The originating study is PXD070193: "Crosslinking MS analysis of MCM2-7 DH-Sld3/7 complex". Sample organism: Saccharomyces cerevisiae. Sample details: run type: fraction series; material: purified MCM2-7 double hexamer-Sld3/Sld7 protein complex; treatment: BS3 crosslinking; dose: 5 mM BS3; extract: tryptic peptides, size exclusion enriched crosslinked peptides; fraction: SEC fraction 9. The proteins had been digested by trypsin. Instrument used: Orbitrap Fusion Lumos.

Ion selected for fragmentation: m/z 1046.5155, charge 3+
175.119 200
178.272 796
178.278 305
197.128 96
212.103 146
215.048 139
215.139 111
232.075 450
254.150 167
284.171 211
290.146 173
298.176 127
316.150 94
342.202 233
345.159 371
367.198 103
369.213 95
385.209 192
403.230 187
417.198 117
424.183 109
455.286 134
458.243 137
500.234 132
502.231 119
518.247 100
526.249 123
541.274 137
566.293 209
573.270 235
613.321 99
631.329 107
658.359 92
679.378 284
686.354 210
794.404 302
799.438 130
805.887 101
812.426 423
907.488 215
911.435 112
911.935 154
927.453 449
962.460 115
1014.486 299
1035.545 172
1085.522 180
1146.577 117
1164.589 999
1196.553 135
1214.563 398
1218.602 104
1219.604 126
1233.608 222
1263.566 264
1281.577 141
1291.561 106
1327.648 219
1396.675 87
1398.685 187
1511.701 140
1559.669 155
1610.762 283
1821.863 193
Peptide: AC[+57.0215]ILDILLSSETPNPDAIEASN[+0.9840]GTIQEHK
Match confidence: 99%
Mods: carbamidomethylation on C2 and deamidation on N22; Chemical formula: C133H217N35O50S; Backbone bonds with an ion: 17 of 28; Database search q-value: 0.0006; Protein match: DNA replication regulator SLD3 (SLD3, P53135); Species: Saccharomyces cerevisiae; Precursor neutral mass: 3136.525 Da; Residues the ladder does not order: A1-C2, L8-T12, P13-N14, P15-D16, G23-I25, Q26-E27, H28-K29
What each peak is: 232.08 -> b2; 284.17 -> y2; 342.20 -> internal-ILD; 345.16 -> b3; 385.21 -> internal-AIEA; 417.20 -> internal-LSSE; 424.18 -> internal-PNPD; 455.29 -> internal-ILDI; 458.24 -> b4; 502.23 -> internal-C[+57.0215]ILD; 526.25 -> internal-PDAIE; 541.27 -> y4; 573.27 -> b5; 658.36 -> a6; 686.35 -> b6; 799.44 -> b7; 805.89 -> y15 2+; 812.43 -> y7; 911.44 -> y17 2+; 911.94 -> y17 2+ isotope; 927.45 -> y8; 1014.49 -> y9; 1085.52 -> y10; 1196.55 -> y11-H2O; 1214.56 -> y11; 1327.65 -> y12; 1398.69 -> y13; 1610.76 -> y15; 1821.86 -> y17